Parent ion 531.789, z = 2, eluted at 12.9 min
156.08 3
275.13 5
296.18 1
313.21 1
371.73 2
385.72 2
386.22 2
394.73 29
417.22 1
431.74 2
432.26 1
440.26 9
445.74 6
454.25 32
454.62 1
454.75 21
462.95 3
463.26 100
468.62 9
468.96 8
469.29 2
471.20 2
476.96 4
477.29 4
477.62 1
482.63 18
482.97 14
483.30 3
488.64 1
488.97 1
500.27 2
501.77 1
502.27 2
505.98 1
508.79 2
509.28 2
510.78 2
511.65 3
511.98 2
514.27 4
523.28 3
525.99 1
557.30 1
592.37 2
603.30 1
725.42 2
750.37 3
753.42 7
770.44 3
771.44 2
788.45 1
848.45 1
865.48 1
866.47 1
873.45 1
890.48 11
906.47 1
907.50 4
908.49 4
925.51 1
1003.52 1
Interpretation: RRFGGPVHH
Confidence in the match: 0.99
Mods: none
Formula: C47H71N19O10
Calculated monoisotopic mass: 1061.5631 Da
Share of listed intensity explained: 24%
Bond coverage: 5 of 8
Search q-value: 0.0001
Protein: ELAV-like protein 1 (ELAVL1, Q15717)
Position in protein: 205-213
Protein's organism: Homo sapiens
Measured neutral mass: 1061.563 Da
Residues whose order the peaks leave open: G4-V7
Explained peaks:
m/z 156.08: y1 +H
m/z 603.30: y6
m/z 750.37: y7 +F
m/z 906.47: y8 +R
m/z 313.21: b2 +RR
m/z 770.44: b7
m/z 385.72: b7++
m/z 907.50: b8 +H
m/z 454.25: b8++
m/z 275.13: y2-H2O
m/z 296.18: b2-NH3
m/z 500.27: b4-NH3
m/z 557.30: b5-NH3
m/z 753.42: b7-NH3
m/z 890.48: b8-NH3
m/z 445.74: b8-NH3++
m/z 523.28: precursor-NH3++

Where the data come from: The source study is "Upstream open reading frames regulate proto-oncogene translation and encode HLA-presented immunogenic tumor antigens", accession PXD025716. In terms of species, the sample is from Homo sapiens. Conditions of this sample: material: CD34-enriched hematopoietic progenitor cells from mobilized blood; clinical group: benign (no hematological malignancy); extract: HLA class I peptides (W6/32 immunoaffinity); method: nano-LC-MS/MS, Orbitrap Fusion Lumos, CID, positive. Proteolytic digestion was not part of the sample preparation. The spectra were recorded with CID fragmentation.